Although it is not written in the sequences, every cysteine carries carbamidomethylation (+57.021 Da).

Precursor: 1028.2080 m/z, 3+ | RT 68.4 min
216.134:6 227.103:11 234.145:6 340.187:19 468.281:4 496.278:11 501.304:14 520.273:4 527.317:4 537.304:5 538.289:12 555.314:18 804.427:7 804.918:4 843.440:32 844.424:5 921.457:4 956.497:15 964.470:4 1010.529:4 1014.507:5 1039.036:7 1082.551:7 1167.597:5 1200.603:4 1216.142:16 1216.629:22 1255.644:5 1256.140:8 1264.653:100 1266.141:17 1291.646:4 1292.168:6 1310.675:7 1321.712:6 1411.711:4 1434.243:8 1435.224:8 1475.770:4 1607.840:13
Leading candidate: SKPELPPGLSPEATAPVTPSRPEGGEPGLSK
Chance of being right: 90%
Explained intensity: 69% | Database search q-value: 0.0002 | From protein: Partner of Y14 and mago (PYM1, Q9BRP8) | Location: 55-85
Explained peaks: y26++ = 1264.653, int(PEL) = 340.187, b5 = 555.314, y25++ = 1216.142, y29+++ = 956.497, y5 = 501.304, y16 = 1607.840, b5-NH3 = 538.289, int(PE) = 227.103, y26-NH3++ = 1256.140, y29++ = 1434.243, y16++ = 804.427, y21++ = 1039.036, y22++ = 1082.551, y13 = 1310.675, b2 = 216.134, y2 = 234.145, b5-H2O = 537.304, y24++ = 1167.597, y26-H2O++ = 1255.644, int(KPEL) = 468.281, y14 = 1411.711, b15 = 1475.770, a5 = 527.317, b26++ = 1291.646

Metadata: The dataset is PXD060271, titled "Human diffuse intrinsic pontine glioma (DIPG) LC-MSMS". The biological source of the sample is Homo sapiens. Digest: trypsin. Acquisition: HCD on Q Exactive HF.